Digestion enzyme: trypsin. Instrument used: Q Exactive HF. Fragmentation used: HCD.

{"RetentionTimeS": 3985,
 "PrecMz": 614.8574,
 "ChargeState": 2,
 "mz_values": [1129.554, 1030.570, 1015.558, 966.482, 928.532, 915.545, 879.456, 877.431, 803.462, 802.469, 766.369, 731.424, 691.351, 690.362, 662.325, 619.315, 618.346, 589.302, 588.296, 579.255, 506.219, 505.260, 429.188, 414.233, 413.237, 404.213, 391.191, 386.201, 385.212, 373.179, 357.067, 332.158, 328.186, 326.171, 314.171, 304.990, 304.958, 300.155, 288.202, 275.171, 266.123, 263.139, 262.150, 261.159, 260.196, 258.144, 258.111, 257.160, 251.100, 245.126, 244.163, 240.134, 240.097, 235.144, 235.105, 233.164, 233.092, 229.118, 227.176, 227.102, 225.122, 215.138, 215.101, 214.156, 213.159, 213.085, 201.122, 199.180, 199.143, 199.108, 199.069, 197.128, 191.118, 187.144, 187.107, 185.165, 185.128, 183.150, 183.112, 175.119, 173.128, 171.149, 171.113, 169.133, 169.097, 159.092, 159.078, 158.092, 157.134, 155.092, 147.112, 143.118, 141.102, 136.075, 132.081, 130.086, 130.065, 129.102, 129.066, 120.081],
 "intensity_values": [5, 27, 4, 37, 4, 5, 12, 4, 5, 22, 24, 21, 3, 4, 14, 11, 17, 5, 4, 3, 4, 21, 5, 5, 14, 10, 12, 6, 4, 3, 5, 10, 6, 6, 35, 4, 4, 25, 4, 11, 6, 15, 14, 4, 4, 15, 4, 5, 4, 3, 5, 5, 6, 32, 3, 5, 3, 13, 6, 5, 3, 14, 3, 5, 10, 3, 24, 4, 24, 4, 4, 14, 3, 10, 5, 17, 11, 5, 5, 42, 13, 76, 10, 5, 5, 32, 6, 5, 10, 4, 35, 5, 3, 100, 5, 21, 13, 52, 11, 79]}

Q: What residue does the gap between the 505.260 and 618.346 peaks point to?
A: The gap equals 113.086 and corresponds to leucine or isoleucine (L/I), which has a residue mass of 113.084.

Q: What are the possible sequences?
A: VVDLALLTEQK
Assignment confidence: 99%

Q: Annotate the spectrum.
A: 147.11 y1, 275.17 y2, 404.21 y3, 505.26 y4, 618.35 y5, 731.42 y6, 802.47 y7, 915.55 y8, 1030.57 y9, 199.14 b2, 314.17 b3, 129.10 y1-H2O, 130.09 y1-NH3, 257.16 y2-H2O, 258.14 y2-NH3, 386.20 y3-H2O, 171.15 a2, 300.16 int. DLA, 328.19 int. VDL, 413.24 int. DLAL

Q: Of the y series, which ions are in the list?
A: y1, y2, y3, y4, y5, y6, y7, y8 and y9.

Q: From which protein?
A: Protein FAM193A (Fam193a, Q8CGI1), residues 1093 to 1103.

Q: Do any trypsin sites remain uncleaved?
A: None.

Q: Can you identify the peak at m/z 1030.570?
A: Assignment for m/z 1030.570: y9, i.e. the last 9 residues (DLALLTEQK), charge 1+.